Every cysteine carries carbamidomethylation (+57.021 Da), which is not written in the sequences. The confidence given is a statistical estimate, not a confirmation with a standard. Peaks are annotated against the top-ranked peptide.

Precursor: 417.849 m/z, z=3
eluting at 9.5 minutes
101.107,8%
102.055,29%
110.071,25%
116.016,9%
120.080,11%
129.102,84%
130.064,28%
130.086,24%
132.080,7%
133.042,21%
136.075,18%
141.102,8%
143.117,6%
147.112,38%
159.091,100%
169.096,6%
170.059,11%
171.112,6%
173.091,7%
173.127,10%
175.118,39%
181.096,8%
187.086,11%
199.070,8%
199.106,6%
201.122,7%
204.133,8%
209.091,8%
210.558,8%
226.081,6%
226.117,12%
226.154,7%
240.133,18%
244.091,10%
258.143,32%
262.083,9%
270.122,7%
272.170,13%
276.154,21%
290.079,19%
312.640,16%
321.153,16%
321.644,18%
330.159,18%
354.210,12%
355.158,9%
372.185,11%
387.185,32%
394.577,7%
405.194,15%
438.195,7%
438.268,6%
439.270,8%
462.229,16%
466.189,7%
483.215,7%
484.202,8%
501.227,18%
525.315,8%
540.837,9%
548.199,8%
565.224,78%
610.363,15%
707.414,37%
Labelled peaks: 147.112 y1, 276.154 y2, 405.194 y3, 565.224 y4, 258.143 b2, 372.185 b3, 501.227 b4, 129.102 y1-18, 130.086 y1-17, 387.185 y3-18, 548.199 y4-17, 240.133 b2-18, 355.158 b3-17, 483.215 b4-18, 484.202 b4-17, 101.107 a1, 102.055 E immonium, 133.042 C(cam) immonium, 159.091 W immonium
Sequence: KENEWCEEK, probability 99%
Elemental formula: C52H78N14O20S; Share of listed intensity explained: 51%; Bond coverage: 7 of 8; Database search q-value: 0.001; From protein: S-phase kinase-associated protein 1 (LOC116297636, A0A6P8I1V0); Observed mass: 1250.525 Da

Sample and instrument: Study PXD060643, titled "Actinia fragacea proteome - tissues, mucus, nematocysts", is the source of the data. Sample origin: Actinia fragacea. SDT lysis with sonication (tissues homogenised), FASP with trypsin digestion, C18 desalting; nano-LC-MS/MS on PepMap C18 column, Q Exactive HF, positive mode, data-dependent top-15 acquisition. Recorded for this sample: extract: SDT buffer protein extract, trypsin digest. Enzyme: trypsin. The data come from Q Exactive HF.